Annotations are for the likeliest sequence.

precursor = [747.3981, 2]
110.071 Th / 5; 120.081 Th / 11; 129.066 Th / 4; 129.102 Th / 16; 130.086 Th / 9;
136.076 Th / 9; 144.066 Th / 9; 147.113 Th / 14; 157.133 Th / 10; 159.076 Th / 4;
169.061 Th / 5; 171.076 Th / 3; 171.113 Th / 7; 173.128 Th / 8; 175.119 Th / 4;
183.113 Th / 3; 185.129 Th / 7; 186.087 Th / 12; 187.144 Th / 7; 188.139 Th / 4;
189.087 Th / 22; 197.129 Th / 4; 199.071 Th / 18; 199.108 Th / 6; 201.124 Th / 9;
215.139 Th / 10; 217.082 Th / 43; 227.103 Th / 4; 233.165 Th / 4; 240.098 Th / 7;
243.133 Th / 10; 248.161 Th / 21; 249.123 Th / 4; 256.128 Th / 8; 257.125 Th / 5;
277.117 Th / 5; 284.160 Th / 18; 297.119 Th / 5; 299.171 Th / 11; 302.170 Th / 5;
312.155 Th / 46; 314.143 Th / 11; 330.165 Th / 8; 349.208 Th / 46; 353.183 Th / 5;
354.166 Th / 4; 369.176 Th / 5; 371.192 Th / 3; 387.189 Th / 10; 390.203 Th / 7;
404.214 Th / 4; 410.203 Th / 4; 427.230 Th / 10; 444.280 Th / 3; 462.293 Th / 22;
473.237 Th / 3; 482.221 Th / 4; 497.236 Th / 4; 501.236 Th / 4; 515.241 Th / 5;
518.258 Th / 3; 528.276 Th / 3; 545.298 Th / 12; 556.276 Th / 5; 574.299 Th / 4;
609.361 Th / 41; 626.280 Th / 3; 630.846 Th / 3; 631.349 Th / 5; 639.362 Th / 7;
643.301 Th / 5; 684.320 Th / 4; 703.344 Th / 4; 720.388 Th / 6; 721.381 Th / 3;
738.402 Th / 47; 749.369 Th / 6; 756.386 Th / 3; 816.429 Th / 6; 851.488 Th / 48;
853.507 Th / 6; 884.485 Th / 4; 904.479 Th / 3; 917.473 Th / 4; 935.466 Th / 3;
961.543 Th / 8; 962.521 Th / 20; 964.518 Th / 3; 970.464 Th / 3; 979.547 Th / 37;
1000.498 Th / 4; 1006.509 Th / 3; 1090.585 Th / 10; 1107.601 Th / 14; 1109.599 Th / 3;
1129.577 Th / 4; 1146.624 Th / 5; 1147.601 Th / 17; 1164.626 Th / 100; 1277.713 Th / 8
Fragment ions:
y(1)+	147.11
y(2)+	248.16
y(3)+	349.21
y(4)+	462.29
y(5)+	609.36
y(6)+	738.40
y(7)+	851.49
y(8)+	979.55
y(9)+	1107.60
y(10)+	1164.63
y(11)+	1277.71
y(11)++	639.36
b(2)+	217.08
b(3)+	330.17
b(4)+	387.19
b(5)+	515.24
b(6)+	643.30
b(7)+	756.39
y(1)-H2O+	129.10
y(1)-NH3+	130.09
y(4)-H2O+	444.28
y(6)-H2O+	720.39
y(6)-NH3+	721.38
y(8)-H2O+	961.54
y(8)-NH3+	962.52
y(9)-NH3+	1090.59
y(9)-H2O++	545.30
y(10)-H2O+	1146.62
y(10)-NH3+	1147.60
y(10)-NH3++	574.30
y(11)-NH3++	630.85
b(2)-H2O+	199.07
b(3)-H2O+	312.16
b(4)-H2O+	369.18
b(5)-H2O+	497.24
b(6)-NH3+	626.28
a(2)+	189.09
a(3)+	302.17
int IG	171.11
int GQ	186.09
int TI-CO	187.14
int TI-H2O	197.13
int TI	215.14
int LE	243.13
int EF-CO	249.12
int QQ	257.13
int EF	277.12
int IGQ	299.17
int QLE-H2O	353.18
int QLE	371.19
int LEF	390.20
int IGQQ	427.23
int QLEF	518.26
immonium F	120.08
Candidates, best first:
* DTIGQQLEFLTTK [high, 99%]
Modifications: none; Elemental formula: C66H108N16O23; Monoisotopic mass: 1492.7773 Da; Bonds covered: 11 of 12; From protein: Interferon-induced protein with tetratricopeptide repeats 5 (IFIT5, Q13325); Position in protein: 36-48

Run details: Taxonomy: Homo sapiens. Fragmentation technique: HCD.